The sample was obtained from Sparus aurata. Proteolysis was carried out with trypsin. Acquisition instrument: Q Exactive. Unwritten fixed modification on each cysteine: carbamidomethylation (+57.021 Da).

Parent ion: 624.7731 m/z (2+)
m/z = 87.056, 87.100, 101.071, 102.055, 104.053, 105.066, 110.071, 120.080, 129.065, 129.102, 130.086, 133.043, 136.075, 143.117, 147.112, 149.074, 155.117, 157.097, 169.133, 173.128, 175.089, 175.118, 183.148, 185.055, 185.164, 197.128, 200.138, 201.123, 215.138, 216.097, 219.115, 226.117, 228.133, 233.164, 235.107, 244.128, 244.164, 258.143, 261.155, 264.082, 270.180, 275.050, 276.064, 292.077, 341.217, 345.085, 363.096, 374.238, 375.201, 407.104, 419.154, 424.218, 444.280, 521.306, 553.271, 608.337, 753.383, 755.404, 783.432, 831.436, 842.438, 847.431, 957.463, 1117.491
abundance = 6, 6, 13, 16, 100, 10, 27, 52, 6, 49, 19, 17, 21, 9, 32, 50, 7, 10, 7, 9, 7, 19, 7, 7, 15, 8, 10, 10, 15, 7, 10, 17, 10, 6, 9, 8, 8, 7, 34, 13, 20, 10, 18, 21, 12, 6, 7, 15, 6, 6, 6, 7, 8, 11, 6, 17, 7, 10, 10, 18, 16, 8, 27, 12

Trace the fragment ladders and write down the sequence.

From precursor m/z 624.7731 and charge 2+, the neutral mass comes to 1247.532 Da.

Beginning at water plus a proton (19.018), read the y ions from the C-terminus:
y1 147.112: +128.094 = K
y2 261.155: +114.043 = N
y3 374.238: +113.083 = L/I
y4 521.306: +147.068 = F
y5 608.337: +87.031 = S
y6 755.404: +147.067 = F
y7 842.438: +87.034 = S
y8 957.463: +115.025 = D
y9 1117.491: +160.028 = C(+57.02)
Subtract the last y ion from the whole peptide (MH+): 131.05 = M

The b ladder begins at 1.007 (a proton) and is read from the N-terminus:
b2 292.077: +291.070 = maybe C(+57.02) + M; order not shown
b3 407.104: +115.027 = D

The matching sequence is MCDSFSFLNK, which has a calculated mass of 1247.531 Da. The masses do not tell L from I, so that choice is not read from the ladders.

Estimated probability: 99%
Peak assignments:
- N immonium, 87.06
- M immonium, 104.05
- F immonium, 120.08
- y1-H2O, 129.10
- y1-NH3, 130.09
- C(cam) immonium, 133.04
- y1, 147.11
- int LN-CO, 200.14
- int LN, 228.13
- int SF, 235.11
- y2-NH3, 244.13
- y2, 261.16
- a2, 264.08
- int CD, 276.06
- b2, 292.08
- int CDS-H2O, 345.09
- int CDS, 363.10
- y3, 374.24
- int FLN, 375.20
- b3, 407.10
- y4, 521.31
- y5, 608.34
- y6, 755.40
- y7, 842.44
- y8, 957.46
- y9, 1117.49